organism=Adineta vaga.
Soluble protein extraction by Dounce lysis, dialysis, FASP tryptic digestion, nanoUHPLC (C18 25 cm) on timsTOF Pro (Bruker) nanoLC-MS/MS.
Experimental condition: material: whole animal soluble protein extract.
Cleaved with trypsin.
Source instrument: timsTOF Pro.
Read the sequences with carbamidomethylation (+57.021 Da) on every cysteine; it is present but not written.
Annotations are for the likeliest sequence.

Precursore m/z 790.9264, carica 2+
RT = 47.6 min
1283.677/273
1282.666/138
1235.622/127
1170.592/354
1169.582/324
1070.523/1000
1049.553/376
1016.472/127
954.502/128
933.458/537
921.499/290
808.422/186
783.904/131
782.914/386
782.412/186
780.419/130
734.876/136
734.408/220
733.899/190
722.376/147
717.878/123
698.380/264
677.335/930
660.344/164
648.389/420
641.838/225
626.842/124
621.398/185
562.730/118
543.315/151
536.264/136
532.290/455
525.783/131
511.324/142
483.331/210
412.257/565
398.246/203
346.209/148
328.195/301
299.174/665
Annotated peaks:
346.21 y(3)
532.29 y(4)
660.34 y(5)
933.46 y(7)
1070.52 y(8)
1169.58 y(9)
1282.67 y(10)
641.84 y(10)^2+
698.38 y(11)^2+
733.90 y(12)^2+
299.17 b(3)
412.26 b(4)
511.32 b(5)
648.39 b(6)
808.42 b(7)
921.50 b(8)
1049.55 b(9)
1235.62 b(10)
717.88 b(12)^2+
328.20 y(3)-H2O
483.33 a(5)
780.42 a(7)
782.41 precursor-NH3^2+
1170.59 y(9) iso1
Call: NALLVHCLQWQAK
Conf.: 0.99
Mods: only the fixed ones
Chemical formula: C71H113N21O18S
Error: +5.6 ppm
Explained intensity: 68%
Bonds covered: 11 of 12
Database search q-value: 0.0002